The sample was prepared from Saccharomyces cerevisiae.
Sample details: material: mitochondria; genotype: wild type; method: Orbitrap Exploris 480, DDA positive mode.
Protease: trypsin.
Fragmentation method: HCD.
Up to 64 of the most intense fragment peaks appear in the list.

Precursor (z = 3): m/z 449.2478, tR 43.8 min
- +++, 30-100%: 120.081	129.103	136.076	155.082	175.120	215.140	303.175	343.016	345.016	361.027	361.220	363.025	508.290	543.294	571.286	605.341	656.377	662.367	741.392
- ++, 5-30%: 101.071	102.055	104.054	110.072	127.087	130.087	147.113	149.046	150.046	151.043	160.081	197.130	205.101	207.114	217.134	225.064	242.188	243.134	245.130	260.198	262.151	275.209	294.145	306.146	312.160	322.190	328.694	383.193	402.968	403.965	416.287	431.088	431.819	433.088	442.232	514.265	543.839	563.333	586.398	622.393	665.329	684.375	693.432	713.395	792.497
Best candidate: ERLDGLGPFVSR - 99%
Molecular formula: C59H96N18O18
Monoisotopic mass: 1344.7150 Da
Share of listed intensity explained: 42%
Cleavages seen: 8 of 11
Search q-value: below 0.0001
Protein match: 4-hydroxybenzoate polyprenyltransferase, mitochondrial (COQ2, P32378)
Position in protein: 64-75
Residues the ladder does not order: E1-D4
Ion assignments: 508.290 y4, 571.286 b5, 656.377 a6, 303.175 y5^2, 361.220 y3, 120.081 imm F, 605.341 y5, 741.392 b7, 543.294 a5, 662.367 y6, 175.120 y1, 262.151 y2, 713.395 a7, 514.265 b4, 684.375 b6, 102.055 a1
Likely interfering peptide: LEQALVAYALKK [z=3] - 147.113 y1, 243.134 b2, 275.209 y2, 442.232 b4, 622.393 y5, 693.432 y6, 792.497 y7